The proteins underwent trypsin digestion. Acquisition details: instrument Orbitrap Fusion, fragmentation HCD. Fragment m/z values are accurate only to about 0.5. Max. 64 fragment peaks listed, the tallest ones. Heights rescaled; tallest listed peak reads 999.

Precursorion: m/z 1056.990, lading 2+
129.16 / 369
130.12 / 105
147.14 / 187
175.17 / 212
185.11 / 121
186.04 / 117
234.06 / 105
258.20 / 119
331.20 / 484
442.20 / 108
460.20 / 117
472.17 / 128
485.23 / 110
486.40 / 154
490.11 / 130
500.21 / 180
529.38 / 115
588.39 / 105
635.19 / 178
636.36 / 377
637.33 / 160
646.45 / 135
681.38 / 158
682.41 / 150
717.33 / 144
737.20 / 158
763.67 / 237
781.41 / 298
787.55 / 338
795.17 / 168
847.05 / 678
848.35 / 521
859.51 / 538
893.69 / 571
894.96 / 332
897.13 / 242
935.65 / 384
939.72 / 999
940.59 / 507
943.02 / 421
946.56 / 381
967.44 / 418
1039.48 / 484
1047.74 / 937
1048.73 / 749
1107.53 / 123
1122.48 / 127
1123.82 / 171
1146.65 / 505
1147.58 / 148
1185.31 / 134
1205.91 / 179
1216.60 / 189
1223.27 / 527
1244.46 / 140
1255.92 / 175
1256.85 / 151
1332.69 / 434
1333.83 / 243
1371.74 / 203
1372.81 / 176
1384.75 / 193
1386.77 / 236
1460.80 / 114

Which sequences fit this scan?
- SADSEYQWVTSPSSKEPSK 99%

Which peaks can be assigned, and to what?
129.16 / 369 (y1-H2O)
130.12 / 105 (unassigned)
147.14 / 187 (y1)
175.17 / 212 (unassigned)
185.11 / 121 (unassigned)
186.04 / 117 (unassigned)
234.06 / 105 (y2)
258.20 / 119 (unassigned)
331.20 / 484 (y3)
442.20 / 108 (y4-H2O)
460.20 / 117 (y4)
472.17 / 128 (b5-H2O)
485.23 / 110 (unassigned)
486.40 / 154 (unassigned)
490.11 / 130 (b5)
500.21 / 180 (unassigned)
529.38 / 115 (unassigned)
588.39 / 105 (y5)
635.19 / 178 (b6-H2O)
636.36 / 377 (unassigned)
637.33 / 160 (unassigned)
646.45 / 135 (unassigned)
681.38 / 158 (unassigned)
682.41 / 150 (unassigned)
717.33 / 144 (unassigned)
737.20 / 158 (unassigned)
763.67 / 237 (unassigned)
781.41 / 298 (b7)
787.55 / 338 (unassigned)
795.17 / 168 (unassigned)
847.05 / 678 (unassigned)
848.35 / 521 (unassigned)
859.51 / 538 (y8)
893.69 / 571 (unassigned)
894.96 / 332 (unassigned)
897.13 / 242 (unassigned)
935.65 / 384 (unassigned)
939.72 / 999 (unassigned)
940.59 / 507 (unassigned)
943.02 / 421 (unassigned)
946.56 / 381 (y9)
967.44 / 418 (b8)
1039.48 / 484 (unassigned)
1047.74 / 937 (unassigned)
1048.73 / 749 (unassigned)
1107.53 / 123 (unassigned)
1122.48 / 127 (unassigned)
1123.82 / 171 (unassigned)
1146.65 / 505 (y11)
1147.58 / 148 (y11 M+1)
1185.31 / 134 (unassigned)
1205.91 / 179 (unassigned)
1216.60 / 189 (unassigned)
1223.27 / 527 (unassigned)
1244.46 / 140 (unassigned)
1255.92 / 175 (unassigned)
1256.85 / 151 (unassigned)
1332.69 / 434 (y12)
1333.83 / 243 (y12 M+1)
1371.74 / 203 (unassigned)
1372.81 / 176 (unassigned)
1384.75 / 193 (unassigned)
1386.77 / 236 (unassigned)
1460.80 / 114 (y13)

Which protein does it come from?
Centrosomal protein of 78 kDa (Cep78, Q6IRU7), residues 320 to 338.

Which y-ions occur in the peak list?
y1, y2, y3, y4, y5, y8, y9, y11, y12 and y13.

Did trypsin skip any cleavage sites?
1 (after K15).

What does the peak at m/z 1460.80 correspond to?
m/z 1460.80 is y13: the last 13 residues (QWVTSPSSKEPSK), charge 1+.